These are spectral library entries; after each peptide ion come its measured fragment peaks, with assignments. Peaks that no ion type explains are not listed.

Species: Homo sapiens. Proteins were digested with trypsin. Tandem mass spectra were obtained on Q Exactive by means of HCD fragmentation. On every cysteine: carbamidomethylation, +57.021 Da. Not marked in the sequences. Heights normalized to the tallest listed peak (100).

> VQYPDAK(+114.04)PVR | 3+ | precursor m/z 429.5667
136.0762 -- 39 "Y immonium"
175.1194 -- 43 "y1"
186.1241 -- 12 "y3^2"
200.1397 -- 6 "a2"
211.1080 -- 19 "b2-NH3"
228.1348 -- 51 "b2"
274.1882 -- 7 "y2"
284.1254 -- 9 "int. PDA"
354.2138 -- 7 "y3-NH3"
371.2410 -- 100 "y3"
376.1515 -- 8 "int. YPD"
391.1991 -- 6 "b3"
439.7484 -- 7 "y7-H2O^2"
448.7524 -- 47 "y7^2"
526.2626 -- 6 "int. PDAK(+114.04)"
613.3808 -- 9 "y4"
684.4180 -- 19 "y5"
799.4459 -- 20 "y6"
896.4969 -- 16 "y7"
Confidence: 99%

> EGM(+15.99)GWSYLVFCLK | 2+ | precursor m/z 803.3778
120.0814 -- 69 "F immonium"
129.1028 -- 35 "y1-H2O"
130.0869 -- 24 "y1-NH3"
133.0437 -- 13 "C(cam) immonium"
136.0763 -- 42 "Y immonium"
147.1133 -- 43 "y1"
159.0921 -- 45 "W immonium"
260.1975 -- 37 "y2"
316.0970 -- 91 "b3-H2O"
364.1869 -- 15 "int. SYL"
373.1185 -- 61 "b4-H2O"
407.1759 -- 12 "int. VFC"
420.2289 -- 68 "y3"
559.1993 -- 24 "b5-H2O"
567.2979 -- 100 "y4"
666.3667 -- 46 "y5"
779.4515 -- 30 "y6"
942.5179 -- 26 "y7"
1029.5470 -- 63 "y8"
Confidence: 99%